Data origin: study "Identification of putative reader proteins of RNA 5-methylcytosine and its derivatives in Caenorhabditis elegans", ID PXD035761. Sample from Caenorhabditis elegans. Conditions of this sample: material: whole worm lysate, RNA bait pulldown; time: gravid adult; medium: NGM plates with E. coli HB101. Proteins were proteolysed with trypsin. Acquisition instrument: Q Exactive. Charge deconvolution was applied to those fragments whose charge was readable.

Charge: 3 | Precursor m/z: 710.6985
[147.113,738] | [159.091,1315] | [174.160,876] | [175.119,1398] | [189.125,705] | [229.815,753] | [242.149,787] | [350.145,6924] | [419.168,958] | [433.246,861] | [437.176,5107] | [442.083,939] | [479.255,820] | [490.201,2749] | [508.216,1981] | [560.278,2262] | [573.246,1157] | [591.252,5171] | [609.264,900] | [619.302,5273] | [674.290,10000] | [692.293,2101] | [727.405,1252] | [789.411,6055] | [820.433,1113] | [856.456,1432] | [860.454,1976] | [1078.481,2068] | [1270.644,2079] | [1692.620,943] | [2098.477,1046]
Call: ASLREAVEATNQAGIGEANTK 0.90
Mods: none; Calculated mass: 2129.0713 Da; Mass error: +1.1 ppm; Matched intensity: 29%; Backbone bonds with an ion: 7 of 20; From protein: Putative serine/threonine-protein kinase C01C4.3 (C01C4.3, Q11090); Observed mass: 2129.074 Da; Residues the ladder does not order: A1-V7, A9-Q12, G14-I15, G16-E17, A18-T20
Annotated peaks: 147.113 y1 +K; 433.246 y4 +ANT; 619.302 y6 +GE; 789.411 y8 +GI; 860.454 y9 +A; 727.405 b7; 856.456 b8 +E; 1270.644 b12; 242.149 int. AGI